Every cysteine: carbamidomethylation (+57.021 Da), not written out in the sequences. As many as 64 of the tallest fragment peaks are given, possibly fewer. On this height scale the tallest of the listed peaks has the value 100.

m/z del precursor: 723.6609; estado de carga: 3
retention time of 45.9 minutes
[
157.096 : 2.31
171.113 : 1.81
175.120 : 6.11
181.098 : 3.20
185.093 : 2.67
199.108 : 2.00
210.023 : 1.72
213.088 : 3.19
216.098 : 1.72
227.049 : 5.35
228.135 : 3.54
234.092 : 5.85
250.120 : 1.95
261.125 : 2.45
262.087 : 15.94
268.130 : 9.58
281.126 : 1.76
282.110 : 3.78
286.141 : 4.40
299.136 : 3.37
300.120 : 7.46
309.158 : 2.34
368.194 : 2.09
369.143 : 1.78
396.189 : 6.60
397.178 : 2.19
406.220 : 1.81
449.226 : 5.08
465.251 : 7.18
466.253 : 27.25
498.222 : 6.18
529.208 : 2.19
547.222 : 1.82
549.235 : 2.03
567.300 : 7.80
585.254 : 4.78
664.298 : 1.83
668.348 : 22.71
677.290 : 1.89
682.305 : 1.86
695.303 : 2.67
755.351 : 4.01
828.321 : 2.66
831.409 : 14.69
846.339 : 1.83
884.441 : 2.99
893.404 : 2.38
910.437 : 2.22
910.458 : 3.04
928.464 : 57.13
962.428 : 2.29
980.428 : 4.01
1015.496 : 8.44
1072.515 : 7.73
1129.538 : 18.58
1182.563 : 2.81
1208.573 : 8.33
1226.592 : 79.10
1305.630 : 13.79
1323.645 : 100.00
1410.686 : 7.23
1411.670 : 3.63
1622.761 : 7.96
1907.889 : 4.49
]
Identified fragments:
ion	m/z
SP-CO internal	157.096
PT-CO internal	171.113
y1	175.120
PT-H2O internal	181.098
SP internal	185.093
PT internal	199.108
PD internal	213.088
a2	234.092
PY internal	261.125
b2	262.087
PTS-H2O internal	268.130
SPD-H2O internal	282.110
PTS internal	286.141
PGGS internal	299.136
SPD internal	300.120
PPGG internal	309.158
PPGGS internal	396.189
y4-NH3	449.226
y4	466.253
PTSPD internal	498.222
b5-H2O	529.208
b5	547.222
y5	567.300
PTSPDS internal	585.254
y6	668.348
b8-H2O	828.321
y7	831.409
b8	846.339
y8-H2O	910.458
y8	928.464
y9	1015.496
y10	1072.515
y11	1129.538
y12-H2O	1208.573
y12	1226.592
y13-H2O	1305.630
y13	1323.645
y14	1410.686
y16	1622.761
y19	1907.889
Sequences that fit: {"TCPTSPDSPPGGSPYTTPGHR": "confident"}
PTMs: only the fixed ones
Intensity explained: 88%
Bonds covered: 14 of 20

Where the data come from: Conditions of this sample: organism: Cuerna striata; material: spermatostyles (pooled from several males); extract: SDS-PAGE gel slice, in-gel tryptic digest; fraction: gel slice 4. The protease here was trypsin. Measurements were performed with Orbitrap Fusion Lumos as the instrument.